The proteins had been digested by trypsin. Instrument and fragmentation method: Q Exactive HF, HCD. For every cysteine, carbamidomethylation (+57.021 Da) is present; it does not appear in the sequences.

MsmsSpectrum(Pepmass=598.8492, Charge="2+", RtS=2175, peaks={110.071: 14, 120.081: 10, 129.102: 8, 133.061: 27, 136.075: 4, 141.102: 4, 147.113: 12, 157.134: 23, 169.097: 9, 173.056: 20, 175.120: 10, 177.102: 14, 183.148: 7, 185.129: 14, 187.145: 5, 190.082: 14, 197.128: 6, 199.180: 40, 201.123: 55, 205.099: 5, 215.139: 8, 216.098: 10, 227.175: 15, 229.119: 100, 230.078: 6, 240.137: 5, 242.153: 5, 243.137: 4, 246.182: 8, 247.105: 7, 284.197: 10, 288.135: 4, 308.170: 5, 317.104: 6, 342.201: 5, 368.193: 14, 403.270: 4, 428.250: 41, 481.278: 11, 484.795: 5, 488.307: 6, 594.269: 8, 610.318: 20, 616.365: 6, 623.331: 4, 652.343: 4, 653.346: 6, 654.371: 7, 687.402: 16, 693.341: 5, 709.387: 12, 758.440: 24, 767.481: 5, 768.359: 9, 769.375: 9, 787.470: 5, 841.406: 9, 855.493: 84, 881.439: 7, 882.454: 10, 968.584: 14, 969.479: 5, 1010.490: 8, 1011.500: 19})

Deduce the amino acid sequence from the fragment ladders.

Precursor record: m/z 598.8492 | charge 2+ | neutral mass 1195.684 Da.

y series, read from the C-terminus, starting from water plus a proton (19.018):
y1 147.113: +128.095 = K
y2 246.182: +99.069 = V
y4 488.307: +242.125 = a gap consistent with E + L/I, or K + N
y5 616.365: +128.058 = Q
y6 687.402: +71.037 = A
y7 758.440: +71.038 = A
y8 855.493: +97.053 = P
y9 968.584: +113.091 = L/I
From the final y ion to the full peptide (MH+): 228.11 = a gap consistent with D + L/I, or E + V, or M + P

b ladder as read from the N-terminus, with a proton (1.007) as the base:
b2 229.119: +228.112 = a gap consistent with D + L/I, or E + V, or M + P
b3 342.201: +113.082 = L/I
b? 709.387: +367.186 = a gap, left open

The steps fix <gap 228.112>LPAAQ<gap 242.125>VK, where a mass stands for residues that they leave open. Leu and Ile weigh the same, so both are written L.

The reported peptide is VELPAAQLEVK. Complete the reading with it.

VE weighs 228.111, for the gap of 228.112.
LE weighs 242.127, for the gap of 242.125.
The peptide's calculated mass is 1195.681 Da.

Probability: 99%
Matched peaks:
147.113 → y1
246.182 → y2
488.307 → y4
616.365 → y5
687.402 → y6
758.440 → y7
855.493 → y8
428.250 → y8(2+)
968.584 → y9
484.795 → y9(2+)
229.119 → b2
342.201 → b3
709.387 → b7
129.102 → y1-18
201.123 → a2
141.102 → int. PA-28
169.097 → int. PA
368.193 → int. PAAQ
481.278 → int. PAAQL
610.318 → int. PAAQLE